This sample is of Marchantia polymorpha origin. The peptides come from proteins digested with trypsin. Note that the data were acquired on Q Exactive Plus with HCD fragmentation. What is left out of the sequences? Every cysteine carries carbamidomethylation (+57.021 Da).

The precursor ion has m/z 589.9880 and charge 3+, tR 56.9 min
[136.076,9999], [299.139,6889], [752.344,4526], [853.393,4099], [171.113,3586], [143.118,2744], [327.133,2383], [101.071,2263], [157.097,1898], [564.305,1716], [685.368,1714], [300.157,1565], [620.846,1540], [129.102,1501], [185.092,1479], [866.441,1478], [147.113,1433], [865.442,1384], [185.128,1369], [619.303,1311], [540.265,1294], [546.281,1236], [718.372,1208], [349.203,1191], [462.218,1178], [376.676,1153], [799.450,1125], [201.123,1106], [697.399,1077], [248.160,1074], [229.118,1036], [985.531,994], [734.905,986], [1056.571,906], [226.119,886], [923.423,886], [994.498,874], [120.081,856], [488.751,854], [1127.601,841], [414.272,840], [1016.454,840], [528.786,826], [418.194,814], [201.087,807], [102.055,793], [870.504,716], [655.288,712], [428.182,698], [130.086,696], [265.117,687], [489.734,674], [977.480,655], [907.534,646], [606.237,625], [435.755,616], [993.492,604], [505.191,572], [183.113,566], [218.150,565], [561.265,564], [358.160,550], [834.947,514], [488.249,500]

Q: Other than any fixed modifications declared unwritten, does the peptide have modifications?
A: None to report.

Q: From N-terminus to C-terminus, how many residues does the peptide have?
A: Residue count: 18.

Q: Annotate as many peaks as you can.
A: 171.113 -> b2 | 143.118 -> a2 | 564.305 -> y12^2+ | 685.368 -> y14^2+ | 300.157 -> b3 | 620.846 -> y13^2+ | 129.102 -> y1-H2O | 147.113 -> y1 | 201.123 -> y2-NH3 | 985.531 -> y10 | 734.905 -> y15^2+ | 1056.571 -> y11 | 1127.601 -> y12 | 414.272 -> y4 | 528.786 -> y11^2+ | 102.055 -> Imm-E | 870.504 -> y9 | 130.086 -> y1-NH3 | 435.755 -> y9^2+ | 218.150 -> y2 | 358.160 -> internal EVE | 834.947 -> y17^2+

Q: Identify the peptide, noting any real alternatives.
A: VAEVELAADAGEKAPVAK (confidence 99%)